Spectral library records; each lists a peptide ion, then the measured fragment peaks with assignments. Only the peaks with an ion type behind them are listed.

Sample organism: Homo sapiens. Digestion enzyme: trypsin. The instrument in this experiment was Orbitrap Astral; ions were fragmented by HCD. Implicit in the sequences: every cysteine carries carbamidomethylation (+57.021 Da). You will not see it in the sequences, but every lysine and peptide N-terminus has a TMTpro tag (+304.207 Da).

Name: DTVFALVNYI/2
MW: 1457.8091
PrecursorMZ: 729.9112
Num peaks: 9
120.08 18 immonium F
136.07 24 immonium Y
420.24 25 b1
620.36 34 b3
767.43 8 b4
838.47 100 b5
921.50 9 y8-NH3
951.55 15 b6
1050.62 17 b7
Estimated confidence: almost certain, 99%

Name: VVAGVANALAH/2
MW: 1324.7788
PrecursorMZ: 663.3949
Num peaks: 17
110.07 57 immonium H
156.08 100 y1
186.09 11 int AN
209.10 17 y2-H2O
227.11 39 y2
305.22 16 whole tag
376.29 9 a1
404.28 42 b1
411.24 5 y4
503.35 24 b2
574.39 13 b3
631.41 52 b4
702.48 7 a5
730.48 45 b5
801.51 11 b6
915.56 37 b7
986.59 18 b8
Estimated confidence: almost certain, 99%